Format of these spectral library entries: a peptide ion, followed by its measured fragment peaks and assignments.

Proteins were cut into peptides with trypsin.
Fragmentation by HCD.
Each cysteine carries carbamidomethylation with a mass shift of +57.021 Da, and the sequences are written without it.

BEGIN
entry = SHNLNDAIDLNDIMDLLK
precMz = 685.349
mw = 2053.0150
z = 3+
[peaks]
159.091/0.229
193.097/0.524
199.182/0.227
201.124/0.403
221.086/0.378
225.099/0.254 <b2>
260.195/0.313 <y2>
285.012/0.318
341.019/0.436
341.153/0.315 <b6 2+>
342.021/0.475
355.071/0.754
359.028/0.518
360.029/0.604
361.027/0.248
373.281/0.267 <y3>
429.088/0.746
430.092/0.820
431.086/0.540
566.281/0.206
584.291/0.285
601.813/0.392
610.820/0.496
619.347/0.436 <y5>
619.824/0.624
632.836/0.400
641.836/0.343
681.304/0.476 <b6>
710.315/0.312
752.343/1.000 <b7>
847.465/0.302 <y7>
961.507/0.339 <y8>
963.475/0.354
980.445/0.480 <b9>
1717.378/0.271
END
How sure: near certain, 99%

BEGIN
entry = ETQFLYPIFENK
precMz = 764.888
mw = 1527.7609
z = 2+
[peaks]
199.181/1.000
213.087/0.074 <b2-H2O>
217.083/0.096
227.176/0.373
244.166/0.138
246.181/0.103
261.158/0.069 <y2>
286.141/0.053
313.115/0.060
320.124/0.058
323.136/0.135
329.143/0.050
331.125/0.064
341.145/0.178 <b3-H2O>
372.188/0.064 <y3-H2O>
402.201/0.070
487.254/0.053 <internal PIFE>
488.214/0.078 <b4-H2O>
488.307/0.153
514.257/0.063
525.271/0.057
537.266/0.141 <y4>
546.270/0.065
587.377/0.135
651.817/0.055
715.323/0.070
747.408/0.372 <y6>
757.482/0.162
840.447/0.050
872.512/0.325
910.465/0.200 <y7>
971.573/0.090
1023.558/0.068 <y8>
1028.595/0.100
1085.619/0.246
1094.513/0.052
1165.558/0.072
1170.613/0.095 <y9>
1200.656/0.212
1301.695/0.410
END
How sure: near certain, 99%

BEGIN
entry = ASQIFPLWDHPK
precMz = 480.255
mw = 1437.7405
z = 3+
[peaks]
159.077/0.217 <b2>
159.092/0.540 <imm W>
173.129/0.600
177.103/0.576
183.149/0.302 <internal PL-CO>
197.129/0.155
205.098/0.236
211.144/0.142 <internal PL>
214.155/0.235 <internal QI-CO>
216.098/0.371 <internal SQ>
217.136/0.116
226.155/0.180 <y2-H2O>
233.165/0.247
235.120/0.118 <internal HP>
242.150/0.165 <internal QI>
244.166/0.860 <y2>
269.125/0.180 <b3-H2O>
287.135/0.139 <b3>
329.184/0.172 <internal SQI>
381.225/0.312 <y3>
400.220/0.156 <b4>
439.175/0.310 <internal WDH>
446.739/0.515 <y7 2+>
455.262/0.583
496.255/0.264 <y4>
496.749/0.181
512.254/0.182 <internal PLWD>
520.276/0.163 <y8 2+>
529.277/0.139 <b5-H2O>
547.289/0.144 <b5>
621.317/0.155
641.340/0.321
649.308/0.261 <internal PLWDH>
682.333/1.000 <y5>
754.421/0.152
795.413/0.348 <y6>
796.395/0.216
855.436/0.189
892.469/0.794 <y7>
1039.540/0.265 <y8>
END
How sure: near certain, 99%

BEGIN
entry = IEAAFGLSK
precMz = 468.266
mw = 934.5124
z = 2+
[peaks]
101.071/0.103
102.055/0.298 <imm E>
110.072/0.423
120.081/0.369 <imm F>
129.102/0.568 <y1-H2O>
130.087/0.263 <y1-NH3>
136.076/0.386
147.113/0.505 <y1>
185.165/0.124
187.108/0.180
209.105/0.081
212.103/0.144
215.102/0.091
215.140/0.360 <a2>
234.146/0.117 <y2>
237.123/1.000
243.134/0.164 <b2>
245.078/0.212
250.619/0.080
260.198/0.379
265.118/0.118
323.148/0.145
325.188/0.132
344.145/0.227
347.172/0.087 <internal AAFG>
359.267/0.109
404.252/0.120 <y4>
449.832/0.079
471.294/0.622
474.291/0.227
517.207/0.095
551.320/0.094 <y5>
585.324/0.126
603.335/0.296
622.362/0.086 <y6>
671.410/0.165
684.272/0.086
693.394/0.397 <y7>
702.280/0.265
822.443/0.179 <y8>
END
How sure: near certain, 99%